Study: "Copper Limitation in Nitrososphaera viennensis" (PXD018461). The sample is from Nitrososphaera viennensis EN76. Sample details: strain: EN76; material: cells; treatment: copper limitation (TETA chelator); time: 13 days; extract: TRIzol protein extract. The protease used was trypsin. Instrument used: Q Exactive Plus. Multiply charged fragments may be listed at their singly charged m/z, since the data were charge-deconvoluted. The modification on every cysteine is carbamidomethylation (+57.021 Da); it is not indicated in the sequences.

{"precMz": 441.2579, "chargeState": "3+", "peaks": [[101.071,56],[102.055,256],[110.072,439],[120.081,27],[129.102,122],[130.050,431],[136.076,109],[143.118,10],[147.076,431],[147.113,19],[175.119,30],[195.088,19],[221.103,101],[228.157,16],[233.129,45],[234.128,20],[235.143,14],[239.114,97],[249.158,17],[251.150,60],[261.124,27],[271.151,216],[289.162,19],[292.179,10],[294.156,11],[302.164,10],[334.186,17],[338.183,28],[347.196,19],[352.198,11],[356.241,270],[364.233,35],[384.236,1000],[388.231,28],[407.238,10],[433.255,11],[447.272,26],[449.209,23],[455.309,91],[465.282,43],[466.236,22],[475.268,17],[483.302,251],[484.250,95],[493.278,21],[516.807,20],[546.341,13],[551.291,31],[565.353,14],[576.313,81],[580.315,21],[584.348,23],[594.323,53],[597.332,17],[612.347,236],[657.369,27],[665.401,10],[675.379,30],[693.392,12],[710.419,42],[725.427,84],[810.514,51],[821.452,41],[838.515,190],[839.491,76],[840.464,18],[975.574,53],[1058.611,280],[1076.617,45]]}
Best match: RNLVELIHTVQ (prob. 0.99)
PTMs: none
Explained intensity: 83%
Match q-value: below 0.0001
Protein match: Nitroreductase-like protein (NVIE_000110, A0A060HEY4)
Protein positions: 200-210
Protein's organism: Nitrososphaera viennensis
Neutral mass: 1320.752 Da
What each peak is: 384.236 -> b3; 110.072 -> immonium H; 130.050 -> y1-NH3; 147.076 -> y1; 1058.611 -> b9-H2O; 356.241 -> a3; 102.055 -> immonium E; 483.302 -> b4; 612.347 -> b5; 271.151 -> b2; 838.515 -> b7; 221.103 -> int HT-H2O; 239.114 -> int HT; 484.250 -> y4; 455.309 -> a4; 725.427 -> b6; 251.150 -> int IH; 101.071 -> immonium Q; 975.574 -> b8; 810.514 -> a7; 1076.617 -> b9; 465.282 -> int LIHT; 710.419 -> y6; 821.452 -> y7-H2O; 364.233 -> int LIH; 338.183 -> int HTV; 584.348 -> a5; 466.236 -> y4-H2O; 580.315 -> y5-NH3; 493.278 -> int ELIH; 347.196 -> y3; 334.186 -> int IHT-H2O; 597.332 -> y5; 693.392 -> y6-NH3; 352.198 -> int IHT